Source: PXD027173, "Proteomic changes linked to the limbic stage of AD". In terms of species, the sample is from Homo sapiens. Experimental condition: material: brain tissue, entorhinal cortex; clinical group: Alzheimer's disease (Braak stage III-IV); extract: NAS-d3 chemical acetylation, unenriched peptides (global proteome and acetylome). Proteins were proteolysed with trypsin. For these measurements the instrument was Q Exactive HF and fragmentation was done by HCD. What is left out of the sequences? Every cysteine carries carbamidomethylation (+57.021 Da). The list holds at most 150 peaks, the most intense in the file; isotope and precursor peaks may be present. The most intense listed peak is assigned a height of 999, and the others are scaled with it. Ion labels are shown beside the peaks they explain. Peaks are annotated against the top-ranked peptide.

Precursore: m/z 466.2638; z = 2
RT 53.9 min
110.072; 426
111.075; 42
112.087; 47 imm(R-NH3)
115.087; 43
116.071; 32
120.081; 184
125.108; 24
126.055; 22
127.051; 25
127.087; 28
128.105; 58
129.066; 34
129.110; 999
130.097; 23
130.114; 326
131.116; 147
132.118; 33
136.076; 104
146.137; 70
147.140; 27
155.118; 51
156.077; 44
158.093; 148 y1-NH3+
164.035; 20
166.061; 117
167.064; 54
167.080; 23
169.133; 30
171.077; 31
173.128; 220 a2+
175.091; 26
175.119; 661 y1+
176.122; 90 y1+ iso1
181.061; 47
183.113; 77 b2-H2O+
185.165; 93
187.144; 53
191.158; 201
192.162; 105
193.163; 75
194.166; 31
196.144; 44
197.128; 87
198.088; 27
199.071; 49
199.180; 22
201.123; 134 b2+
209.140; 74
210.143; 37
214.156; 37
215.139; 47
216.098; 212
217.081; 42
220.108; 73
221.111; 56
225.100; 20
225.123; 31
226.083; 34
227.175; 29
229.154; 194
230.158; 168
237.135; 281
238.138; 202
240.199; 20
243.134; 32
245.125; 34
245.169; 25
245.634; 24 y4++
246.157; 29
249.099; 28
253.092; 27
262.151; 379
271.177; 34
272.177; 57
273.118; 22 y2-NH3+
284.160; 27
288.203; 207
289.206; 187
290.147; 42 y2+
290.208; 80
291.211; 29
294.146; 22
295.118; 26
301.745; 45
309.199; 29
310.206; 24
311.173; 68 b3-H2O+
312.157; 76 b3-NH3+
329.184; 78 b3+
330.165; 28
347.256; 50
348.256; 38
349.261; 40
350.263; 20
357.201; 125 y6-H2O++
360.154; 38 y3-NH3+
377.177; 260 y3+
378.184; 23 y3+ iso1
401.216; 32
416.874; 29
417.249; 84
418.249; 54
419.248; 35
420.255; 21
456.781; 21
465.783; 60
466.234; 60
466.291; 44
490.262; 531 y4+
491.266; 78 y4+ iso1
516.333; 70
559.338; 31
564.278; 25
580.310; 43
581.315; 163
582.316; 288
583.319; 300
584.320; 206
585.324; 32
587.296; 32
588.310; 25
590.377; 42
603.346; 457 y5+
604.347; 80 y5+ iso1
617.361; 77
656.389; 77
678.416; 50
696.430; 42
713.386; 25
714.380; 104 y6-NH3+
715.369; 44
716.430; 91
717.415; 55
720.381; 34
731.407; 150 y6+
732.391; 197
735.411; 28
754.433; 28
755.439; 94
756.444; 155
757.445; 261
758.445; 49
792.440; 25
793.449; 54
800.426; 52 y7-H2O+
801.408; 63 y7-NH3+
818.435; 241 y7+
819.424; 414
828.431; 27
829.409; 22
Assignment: LSQILSDR
Reliability: 99%
Modified residues: none
Formula: C39H70N12O14
Intensity explained: 27%
Bond coverage: 7 of 7
Source protein: Stomatin (STOM, P27105)
Position in protein: 160-167
Species: Homo sapiens